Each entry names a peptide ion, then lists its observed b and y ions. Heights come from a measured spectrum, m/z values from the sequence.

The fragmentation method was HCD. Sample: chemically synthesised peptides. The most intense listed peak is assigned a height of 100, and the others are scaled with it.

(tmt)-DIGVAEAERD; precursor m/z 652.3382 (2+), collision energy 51
'959.48' '13' y9
'846.40' '5' y8
'814.45' '15' b6
'690.31' '4' y6
'685.41' '34' b5
'619.27' '4' y5
'614.37' '68' b4
'515.30' '100' b3
'490.23' '15' y4
'458.28' '32' b2
'345.20' '89' b1
'290.15' '21' y2
'134.04' '3' y1

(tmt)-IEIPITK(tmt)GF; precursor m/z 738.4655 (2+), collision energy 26
'1133.68' '25' y8
'1004.63' '25' y7
'891.55' '100' y6
'681.41' '12' y4
'655.93' '12' b8++
'627.42' '25' b7++
'585.38' '88' b3
'472.30' '50' b2
'343.25' '25' b1

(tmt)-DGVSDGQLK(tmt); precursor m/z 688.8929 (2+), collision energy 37
'1032.59' '41' y8
'1001.51' '22' b8
'975.57' '6' y7
'888.43' '39' b7
'876.50' '45' y6
'789.47' '13' y5
'760.37' '11' b6
'703.35' '100' b5
'674.44' '95' y4
'617.42' '7' y3
'588.32' '14' b4
'501.29' '38' b3
'489.36' '27' y2
'402.22' '25' b2
'376.28' '62' y1
'345.20' '50' b1

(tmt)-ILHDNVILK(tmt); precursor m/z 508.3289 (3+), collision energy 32
'930.58' '2' y6
'921.54' '2' b6
'822.47' '4' b5
'815.56' '4' y5
'708.42' '4' b4
'701.51' '7' y4
'602.44' '50' y3
'593.40' '6' b3
'517.81' '5' b7++
'489.36' '70' y2
'461.27' '46' b6++
'456.34' '13' b2
'411.74' '100' b5++
'376.28' '29' y1
'354.72' '33' b4++
'343.25' '2' b1
'297.20' '11' b3++

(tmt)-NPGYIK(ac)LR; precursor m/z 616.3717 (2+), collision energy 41
'944.54' '7' b6
'888.53' '56' y7
'791.48' '32' y6
'774.43' '21' b5
'734.46' '7' y5
'661.35' '47' b4
'571.39' '7' y4
'498.29' '27' b3
'458.31' '10' y3
'444.77' '2' y7++
'344.21' '100' b1
'288.20' '10' y2
'175.12' '82' y1

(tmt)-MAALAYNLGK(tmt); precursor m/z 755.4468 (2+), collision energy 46
'1007.61' '2' y7
'964.51' '6' b7
'894.52' '3' y6
'850.47' '6' b6
'823.49' '8' y5
'687.41' '39' b5
'660.42' '12' y4
'616.37' '54' b4
'546.38' '12' y3
'503.28' '100' b3
'433.30' '26' y2
'432.25' '87' b2
'376.28' '17' y1
'361.21' '69' b1

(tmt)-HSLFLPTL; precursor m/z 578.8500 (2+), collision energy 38
'827.50' '40' b5
'714.41' '100' b4
'567.35' '56' b3
'462.78' '1' b6++
'454.26' '25' b2
'443.29' '2' y4
'414.25' '2' b5++
'367.23' '15' b1
'357.71' '12' b4++
'330.20' '52' y3
'233.15' '26' y2
'132.10' '3' y1

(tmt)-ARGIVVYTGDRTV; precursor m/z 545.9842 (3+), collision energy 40
'1179.64' '6' y11
'1122.62' '4' y10
'1009.53' '12' y9
'988.61' '4' b7
'910.46' '47' y8
'825.55' '27' b6
'811.39' '100' y7
'726.48' '33' b5
'668.37' '2' y12++
'648.33' '84' y6
'631.36' '92' b10++
'627.41' '18' b4
'573.85' '20' b9++
'547.28' '51' y5
'545.33' '22' b8++
'514.33' '4' b3
'494.81' '47' b7++
'490.26' '6' y4
'457.31' '4' b2
'413.28' '67' b6++
'375.24' '69' y3
'363.74' '65' b5++
'324.67' '2' y6++
'314.21' '27' b4++
'301.21' '8' b1
'257.67' '31' b3++
'229.16' '29' b2++
'219.13' '18' y2
'118.09' '10' y1